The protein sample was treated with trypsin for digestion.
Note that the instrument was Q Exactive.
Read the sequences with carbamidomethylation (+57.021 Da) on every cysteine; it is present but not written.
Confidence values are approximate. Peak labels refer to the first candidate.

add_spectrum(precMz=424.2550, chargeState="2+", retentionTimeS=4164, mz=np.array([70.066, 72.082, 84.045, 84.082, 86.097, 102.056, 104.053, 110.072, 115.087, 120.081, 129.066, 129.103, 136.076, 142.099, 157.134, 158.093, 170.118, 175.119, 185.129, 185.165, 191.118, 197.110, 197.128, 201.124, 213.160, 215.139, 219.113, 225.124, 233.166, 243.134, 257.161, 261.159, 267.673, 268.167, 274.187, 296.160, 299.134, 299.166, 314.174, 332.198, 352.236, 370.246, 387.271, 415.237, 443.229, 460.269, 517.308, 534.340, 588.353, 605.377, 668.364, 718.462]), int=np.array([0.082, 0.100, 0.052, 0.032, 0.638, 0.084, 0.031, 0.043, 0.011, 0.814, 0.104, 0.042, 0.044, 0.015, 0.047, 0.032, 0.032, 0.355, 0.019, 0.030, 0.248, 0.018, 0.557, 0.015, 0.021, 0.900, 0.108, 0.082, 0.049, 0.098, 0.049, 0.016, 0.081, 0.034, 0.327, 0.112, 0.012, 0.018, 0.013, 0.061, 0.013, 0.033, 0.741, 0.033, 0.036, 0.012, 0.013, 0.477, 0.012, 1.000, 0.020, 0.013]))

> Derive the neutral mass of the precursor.
Multiplying (m/z − 1.00728) by 2 gives a neutral mass of 846.495 Da.

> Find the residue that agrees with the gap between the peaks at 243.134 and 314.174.
The gap is 71.040, which matches alanine (A), residue mass 71.037.

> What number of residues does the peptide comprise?
Length: 7 residues.

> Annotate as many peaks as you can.
175.119 (y1), 274.187 (y2), 387.271 (y3), 534.340 (y4), 267.673 (y4^2), 605.377 (y5), 718.462 (y6), 243.134 (b2), 314.174 (b3), 158.093 (y1-NH3), 257.161 (y2-NH3), 370.246 (y3-NH3), 517.308 (y4-NH3), 588.353 (y5-NH3), 225.124 (b2-H2O), 296.160 (b3-H2O), 443.229 (b4-H2O), 102.056 (a1), 215.139 (a2), 157.134 (IA-CO internal), 185.129 (IA internal), 185.165 (LV-CO internal), 191.118 (AF-CO internal), 213.160 (LV internal), 219.113 (AF internal), 233.166 (FL-CO internal), 261.159 (FL internal), 332.198 (IAF internal), 72.082 (imm V), 84.045 (imm E-H2O), 86.097 (imm L/I), 120.081 (imm F)

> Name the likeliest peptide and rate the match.
EIAFLVR, probability 0.99

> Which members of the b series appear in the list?
b2 and b3.